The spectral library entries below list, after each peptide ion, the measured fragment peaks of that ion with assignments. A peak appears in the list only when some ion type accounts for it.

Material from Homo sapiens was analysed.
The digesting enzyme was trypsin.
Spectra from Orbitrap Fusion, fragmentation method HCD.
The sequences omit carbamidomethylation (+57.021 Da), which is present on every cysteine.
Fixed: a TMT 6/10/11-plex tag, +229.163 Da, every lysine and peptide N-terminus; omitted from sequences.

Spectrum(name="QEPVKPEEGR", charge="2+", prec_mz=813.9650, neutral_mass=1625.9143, mz=[175.119,230.170,232.140,358.228,361.183,459.277,487.272,587.279,804.960,805.454,1040.650,1140.656,1269.703], h=[53,51,39,39,20,19,59,24,31,100,22,94,41], ann=["y1","cleaved tag","y2","b1","y3","a2","b2","y5","p-18(2+)","p-17(2+)","b5","y8","y9"])
Confidence: confident

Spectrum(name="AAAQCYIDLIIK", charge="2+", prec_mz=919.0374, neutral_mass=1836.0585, mz=[230.170,301.207,372.244,376.275,443.281,489.359,571.339,602.444,715.530,731.371,830.554,894.435,910.033,910.527,943.639,1007.522,1106.701,1122.545,1235.630,1266.735,1348.713,1461.801,1465.826,1536.863], h=[73,34,41,95,33,57,41,32,65,35,35,41,15,34,26,24,19,100,56,24,65,27,17,15], ann=["cleaved tag","b1","b2","y1","b3","y2","b4","y3","y4","b5","y5","b6","p-18(2+)","p-17(2+)","y6","b7","y7","b8","b9","y8","b10","b11","y10","y11"])
Confidence: confident

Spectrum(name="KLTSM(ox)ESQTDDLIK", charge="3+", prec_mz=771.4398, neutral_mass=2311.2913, mz=[230.170,376.275,444.799,489.360,582.837,602.445,626.357,690.388,717.472,750.106,765.434,832.501,855.936,912.477,912.976,933.547,1061.598,1148.646], h=[25,44,7,25,10,25,13,8,22,100,14,22,20,6,8,26,6,9], ann=["cleaved tag","y1","b4(2+)","y2","b6(2+)","y3","b7(2+)","b8(2+)","y4","p-64(3+)","p-18(3+)","y5","b11(2+)","b12(2+)","b12(2+) 13C","y6","y7","y8"])
Confidence: confident

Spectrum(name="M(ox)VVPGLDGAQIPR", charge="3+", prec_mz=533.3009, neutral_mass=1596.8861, mz=[155.082,175.119,230.170,255.145,272.172,377.206,383.192,385.256,412.276,440.214,448.280,476.274,511.344,512.285,513.315,547.350,575.343,584.353,641.374,665.419,729.418,756.401,869.485,926.506,1005.549,1023.559], h=[20,11,20,14,33,34,29,16,14,9,13,82,40,17,30,10,100,12,80,21,56,78,11,31,12,65], ann=["int. PG","y1","cleaved tag","y2-17","y2","b1","int. PGLD","y3","b2-64","int. PGLDG","a2","b2","b3-64","y10(2+)","y4","a3","b3","y5","y6","b5-64","b5","y7","y8","y9","y10-18","y10"])
Confidence: confident

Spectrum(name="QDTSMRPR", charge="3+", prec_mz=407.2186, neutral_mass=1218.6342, mz=[104.053,112.087,175.119,230.170,255.145,272.172,323.676,330.233,358.229,365.195,374.200,411.246,431.713,473.256,542.287,556.295,574.304,629.319,643.322,661.337,730.372,845.393], h=[10,12,39,28,24,99,9,7,30,7,86,23,8,100,40,6,15,41,7,16,10,18], ann=["imm M","imm R-17","y1","cleaved tag","y2-17","y2","y5(2+)","a1","b1","y6-18(2+)","y6(2+)","y3-17","y7(2+)","b2","y4-17","b3-18","b3","y5-17","b4-18","b4","y6-17","y7-17"])
Confidence: confident

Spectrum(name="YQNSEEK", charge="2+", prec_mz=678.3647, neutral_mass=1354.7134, mz=[230.170,365.238,376.275,393.233,505.318,521.292,634.360,635.333,669.358,669.853,721.394,722.363,835.437,851.408,946.471,963.497,980.453], h=[100,19,29,40,28,28,12,15,21,53,21,9,35,22,14,38,25], ann=["cleaved tag","a1","y1","b1","y2","b2","y3","b3","p-18(2+)","p-17(2+)","y4","b4","y5","b5","y6-17","y6","b6"])
Confidence: confident